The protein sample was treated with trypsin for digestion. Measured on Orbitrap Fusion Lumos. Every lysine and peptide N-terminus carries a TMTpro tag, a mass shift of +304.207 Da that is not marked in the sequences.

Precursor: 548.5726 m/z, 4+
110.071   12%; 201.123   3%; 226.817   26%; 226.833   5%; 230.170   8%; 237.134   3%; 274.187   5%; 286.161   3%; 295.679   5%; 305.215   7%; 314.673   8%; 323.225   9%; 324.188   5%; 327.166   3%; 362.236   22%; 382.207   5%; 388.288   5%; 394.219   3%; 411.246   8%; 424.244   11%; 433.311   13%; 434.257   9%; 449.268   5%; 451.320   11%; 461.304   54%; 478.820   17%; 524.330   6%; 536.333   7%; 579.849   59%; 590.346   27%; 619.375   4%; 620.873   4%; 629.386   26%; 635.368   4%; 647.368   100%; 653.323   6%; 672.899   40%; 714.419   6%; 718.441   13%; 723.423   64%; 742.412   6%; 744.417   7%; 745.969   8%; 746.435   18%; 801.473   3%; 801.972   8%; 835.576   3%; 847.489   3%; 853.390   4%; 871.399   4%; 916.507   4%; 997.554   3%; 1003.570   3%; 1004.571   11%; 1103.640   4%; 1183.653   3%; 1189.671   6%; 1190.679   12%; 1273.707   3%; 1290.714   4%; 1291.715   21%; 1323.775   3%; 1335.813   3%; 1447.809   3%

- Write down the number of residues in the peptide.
  15 residues in total.

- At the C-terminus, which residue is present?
  Arginine, written R.

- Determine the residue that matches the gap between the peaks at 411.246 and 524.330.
  Gap of 113.084 observed, consistent with residue mass 113.084 for leucine or isoleucine (L/I).

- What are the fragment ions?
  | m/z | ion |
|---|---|
| 274.187 | y2+ +VR |
| 411.246 | y3+ +H |
| 524.330 | y4+ +L |
| 478.820 | y5++ +K |
| 536.333 | y6++ +D |
| 579.849 | y7++ +S |
| 629.386 | y8++ +V |
| 672.899 | y9++ +S |
| 723.423 | y10++ +T |
| 801.473 | y12++ +GV |
| 362.236 | b1+ +G |
| 461.304 | b2+ +V |
| 590.346 | b3+ +E |
| 647.368 | b4+ +G |
| 746.435 | b5+ +V |
| 847.489 | b6+ +T |
| 394.219 | y3-NH3+ |
| 620.873 | y8-NH3++ |
| 714.419 | y10-H2O++ |
| 916.507 | b7-H2O+ |
| 433.311 | a2+ |
| 619.375 | a4+ |
| 718.441 | a5+ |
| 201.123 | internal-VT |
| 237.134 | internal-HV |
| 635.368 | internal-SDK |
| 110.071 | imm H |
| 305.215 | tag ion |

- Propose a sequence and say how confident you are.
  GVEGVTSVSDKLHVR - 99%

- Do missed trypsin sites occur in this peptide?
  1 missed: after K11.

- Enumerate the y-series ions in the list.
  y2, y3, y4, y5, y6, y7, y8, y9, y10 and y12.

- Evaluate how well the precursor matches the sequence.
  From the calculated m/z, 548.5727, an error of -0.2 ppm follows.

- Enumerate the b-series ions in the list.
  b1, b2, b3, b4, b5 and b6.